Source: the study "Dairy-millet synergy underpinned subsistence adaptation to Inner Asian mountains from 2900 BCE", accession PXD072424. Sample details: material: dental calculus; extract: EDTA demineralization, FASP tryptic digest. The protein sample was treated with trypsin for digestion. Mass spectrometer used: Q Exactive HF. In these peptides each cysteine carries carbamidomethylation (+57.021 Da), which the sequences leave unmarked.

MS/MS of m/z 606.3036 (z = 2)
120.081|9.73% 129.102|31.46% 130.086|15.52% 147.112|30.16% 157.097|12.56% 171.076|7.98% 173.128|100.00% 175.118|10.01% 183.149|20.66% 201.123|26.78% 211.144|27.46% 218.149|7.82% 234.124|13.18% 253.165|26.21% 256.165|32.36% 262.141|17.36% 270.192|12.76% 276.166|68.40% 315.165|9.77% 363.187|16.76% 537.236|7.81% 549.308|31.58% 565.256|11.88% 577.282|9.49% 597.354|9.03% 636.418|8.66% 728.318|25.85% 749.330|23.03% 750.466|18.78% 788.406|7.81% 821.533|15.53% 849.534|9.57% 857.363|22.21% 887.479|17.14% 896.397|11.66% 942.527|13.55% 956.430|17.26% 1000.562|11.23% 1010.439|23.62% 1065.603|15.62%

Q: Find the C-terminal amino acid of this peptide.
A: Arginine [R].

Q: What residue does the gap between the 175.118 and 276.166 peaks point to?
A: For a gap of 101.048, the match is threonine (T), with residue mass 101.048.

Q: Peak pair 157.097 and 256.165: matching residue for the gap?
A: Gap 99.068: valine (V), residue mass 99.068.

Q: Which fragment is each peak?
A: 175.12 y1 +R | 276.17 y2 +T | 565.26 y5 +SSD | 728.32 y6 +Y | 857.36 y7 +Q[Deamidated] | 956.43 y8 +V | 157.10 b2 +VG | 256.17 b3 +V | 129.10 a2

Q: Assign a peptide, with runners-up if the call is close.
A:
#1 VGVVQ[Deamidated]YSSDTR - very likely